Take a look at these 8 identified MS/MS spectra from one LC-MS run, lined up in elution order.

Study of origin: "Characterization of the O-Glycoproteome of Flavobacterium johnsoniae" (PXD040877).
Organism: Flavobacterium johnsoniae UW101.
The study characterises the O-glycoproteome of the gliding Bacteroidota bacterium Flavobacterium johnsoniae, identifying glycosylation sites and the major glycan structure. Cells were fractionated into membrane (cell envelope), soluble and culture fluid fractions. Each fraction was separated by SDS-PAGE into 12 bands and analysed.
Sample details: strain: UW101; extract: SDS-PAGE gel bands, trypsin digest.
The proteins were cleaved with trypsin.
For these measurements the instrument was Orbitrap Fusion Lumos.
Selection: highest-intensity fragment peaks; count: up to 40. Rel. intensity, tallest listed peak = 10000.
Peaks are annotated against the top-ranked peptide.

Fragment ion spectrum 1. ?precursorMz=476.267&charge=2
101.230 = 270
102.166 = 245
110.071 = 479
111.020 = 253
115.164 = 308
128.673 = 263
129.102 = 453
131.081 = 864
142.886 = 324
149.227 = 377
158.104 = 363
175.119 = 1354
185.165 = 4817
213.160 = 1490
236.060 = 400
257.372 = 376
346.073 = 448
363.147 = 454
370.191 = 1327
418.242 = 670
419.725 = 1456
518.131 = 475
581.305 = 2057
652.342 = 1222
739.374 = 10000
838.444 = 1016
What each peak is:
mz,ion
739.37,y6
185.17,a2
581.31,y4
213.16,b2
419.73,y7++
175.12,y1
370.19,y6++
652.34,y5
838.44,y7
418.24,y3
Best match: LVSAYKDR
Estimated confidence: 99%
Competing matches: none found
Modifications: none
Molecular formula: C42H70N12O13
Protein: Redoxin domain protein (Fjoh_4551, A5FB72)
Measured neutral mass: 950.519 Da

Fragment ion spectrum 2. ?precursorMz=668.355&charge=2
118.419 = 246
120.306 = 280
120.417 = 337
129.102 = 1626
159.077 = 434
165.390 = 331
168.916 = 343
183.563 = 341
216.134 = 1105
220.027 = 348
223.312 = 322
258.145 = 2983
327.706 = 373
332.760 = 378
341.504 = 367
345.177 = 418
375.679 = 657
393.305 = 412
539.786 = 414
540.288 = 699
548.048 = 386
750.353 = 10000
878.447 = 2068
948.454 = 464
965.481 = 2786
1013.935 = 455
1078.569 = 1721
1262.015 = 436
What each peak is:
mz,ion
750.35,y7
258.15,b3
965.48,y9
878.45,y8
1078.57,y10
216.13,int. SK
375.68,y7++
948.45,y9-NH3
159.08,b2
539.79,y10++
Best match: TGVLSKPGNSGYR
Estimated confidence: 90%
Competing matches: none found
Modifications: none
Molecular formula: C57H94N18O19
Protein: Hypothetical lipoprotein (Fjoh_3854, A5FD51)
Measured neutral mass: 1334.695 Da

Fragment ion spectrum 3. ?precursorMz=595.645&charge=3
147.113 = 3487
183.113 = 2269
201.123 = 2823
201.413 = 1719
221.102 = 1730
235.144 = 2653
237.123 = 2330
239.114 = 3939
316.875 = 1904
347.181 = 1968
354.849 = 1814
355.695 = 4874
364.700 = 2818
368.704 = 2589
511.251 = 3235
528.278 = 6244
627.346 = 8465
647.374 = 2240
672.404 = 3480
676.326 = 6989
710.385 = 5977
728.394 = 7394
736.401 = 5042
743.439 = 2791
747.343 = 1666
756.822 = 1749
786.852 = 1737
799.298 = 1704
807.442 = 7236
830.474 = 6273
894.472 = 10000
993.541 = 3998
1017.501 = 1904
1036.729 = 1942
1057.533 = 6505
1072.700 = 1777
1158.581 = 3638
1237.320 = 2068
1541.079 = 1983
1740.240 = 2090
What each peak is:
mz,ion
894.47,y8
627.35,b6
728.39,b7
807.44,y7
1057.53,y9
830.47,y8-CH4SO
528.28,b5
710.39,b7-H2O
736.40,y6
355.70,b7-H2O++
993.54,y9-CH4SO
1158.58,y10
147.11,y1
672.40,y6-CH4SO
511.25,b5-NH3
201.12,int. VT
364.70,b7++
743.44,y7-CH4SO
368.70,y6++
183.11,int. VT-H2O
Best match: KGVENVTYSASM[Oxidation]NLKK
Estimated confidence: 90%
Competing matches: none found
Modifications: oxidation on M12
Molecular formula: C76H129N21O26S
Protein: Uncharacterized protein (Fjoh_0601, A5FMD1)
Measured neutral mass: 1783.913 Da

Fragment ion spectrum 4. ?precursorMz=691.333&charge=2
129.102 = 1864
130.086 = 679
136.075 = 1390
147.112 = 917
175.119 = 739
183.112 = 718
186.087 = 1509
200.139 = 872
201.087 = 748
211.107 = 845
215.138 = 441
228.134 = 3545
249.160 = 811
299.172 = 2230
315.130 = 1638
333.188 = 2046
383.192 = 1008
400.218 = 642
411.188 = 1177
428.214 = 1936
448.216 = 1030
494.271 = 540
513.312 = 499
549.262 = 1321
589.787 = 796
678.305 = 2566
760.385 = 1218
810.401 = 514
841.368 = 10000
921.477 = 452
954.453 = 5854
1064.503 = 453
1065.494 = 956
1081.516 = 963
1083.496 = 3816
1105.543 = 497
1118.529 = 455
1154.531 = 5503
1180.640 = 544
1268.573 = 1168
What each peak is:
mz,ion
841.37,y7
954.45,y8
1154.53,y10
1083.50,y9
228.13,b2
678.31,y6
299.17,b3
333.19,y3
428.21,b4
315.13,int. NAE
186.09,int. NA
136.08,Y immonium
549.26,y5
411.19,b4-NH3
1268.57,y11
448.22,y4
1065.49,y9-H2O
200.14,a2
211.11,b2-NH3
201.09,int. AE
175.12,y1
400.22,a4
Best match: INAEIYETDASR
Estimated confidence: 99%
Competing matches: none found
Modifications: none
Molecular formula: C58H92N16O23
Protein: Amidohydrolase peptidase family M20D (Fjoh_4603, A5FB23)
Measured neutral mass: 1380.651 Da

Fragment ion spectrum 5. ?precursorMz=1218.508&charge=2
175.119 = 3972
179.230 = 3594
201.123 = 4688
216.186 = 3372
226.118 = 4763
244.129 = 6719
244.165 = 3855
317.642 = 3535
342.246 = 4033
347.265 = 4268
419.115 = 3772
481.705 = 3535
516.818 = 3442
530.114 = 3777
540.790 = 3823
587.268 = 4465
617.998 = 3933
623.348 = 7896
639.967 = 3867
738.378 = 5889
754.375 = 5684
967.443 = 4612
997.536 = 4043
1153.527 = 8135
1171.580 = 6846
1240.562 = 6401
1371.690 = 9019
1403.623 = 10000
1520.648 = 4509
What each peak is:
mz,ion
1403.62,y11
1153.53,y9
623.35,y5
1240.56,y10
738.38,y6
201.12,a2
967.44,y8
587.27,b5
175.12,y1
Best match: DIDKDTDDDYSWNDDYAITR
Estimated confidence: 90%
Competing matches: none found
Modifications: none
Molecular formula: C103H146N26O43
Protein: Kelch repeat-containing protein (Fjoh_1683, A5FJA8)
Measured neutral mass: 2435.001 Da

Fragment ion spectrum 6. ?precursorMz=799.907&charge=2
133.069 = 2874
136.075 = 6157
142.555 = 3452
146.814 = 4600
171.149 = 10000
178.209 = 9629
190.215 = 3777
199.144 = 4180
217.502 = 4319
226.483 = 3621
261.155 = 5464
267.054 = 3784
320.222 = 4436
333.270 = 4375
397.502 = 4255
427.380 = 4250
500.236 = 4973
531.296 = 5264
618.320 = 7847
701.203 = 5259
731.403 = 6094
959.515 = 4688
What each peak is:
mz,ion
171.15,a2
618.32,y6
136.08,Y immonium
731.40,y7
261.16,y2
959.52,y9
199.14,b2
Best match: VVYDYDLISGNVNK
Estimated confidence: 90%
Competing matches: none found
Modifications: none
Molecular formula: C72H111N17O24
Protein: YD repeat protein (Fjoh_0606, A5FMC0)
Measured neutral mass: 1597.799 Da

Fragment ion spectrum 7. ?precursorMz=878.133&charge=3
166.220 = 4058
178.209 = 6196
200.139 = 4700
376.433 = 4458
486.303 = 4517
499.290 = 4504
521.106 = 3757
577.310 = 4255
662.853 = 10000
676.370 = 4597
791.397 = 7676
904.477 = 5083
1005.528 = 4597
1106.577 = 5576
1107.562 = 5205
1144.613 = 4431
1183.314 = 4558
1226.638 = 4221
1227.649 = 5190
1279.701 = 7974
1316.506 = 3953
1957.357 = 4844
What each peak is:
mz,ion
791.40,y7
1106.58,y10
904.48,y8
200.14,a2
676.37,y6
1005.53,y9
499.29,b9++
Best match: NIKLETLNASSNQLTTIDLSNNTK
Estimated confidence: 90%
Competing matches: none found
Modifications: none
Molecular formula: C110H190N32O42
Protein: Secretion system C-terminal sorting domain-containing protein (Fjoh_1188, A5FKP5)
Measured neutral mass: 2631.377 Da

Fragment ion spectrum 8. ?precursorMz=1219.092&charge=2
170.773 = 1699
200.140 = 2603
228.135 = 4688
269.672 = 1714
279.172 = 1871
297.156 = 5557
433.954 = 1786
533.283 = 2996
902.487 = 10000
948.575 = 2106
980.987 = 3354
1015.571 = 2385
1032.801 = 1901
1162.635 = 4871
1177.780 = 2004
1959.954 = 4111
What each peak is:
mz,ion
902.49,y8
297.16,b3-H2O
1162.64,y10
228.14,b2
1959.95,y17
533.28,y4
200.14,a2
1015.57,y9
Best match: NLSYPGYTTYDFLPSGKPNFR
Estimated confidence: 90%
Competing matches: none found
Modifications: none
Molecular formula: C114H161N27O33
Protein: Hypothetical lipoprotein (Fjoh_1351, A5FK82)
Measured neutral mass: 2436.169 Da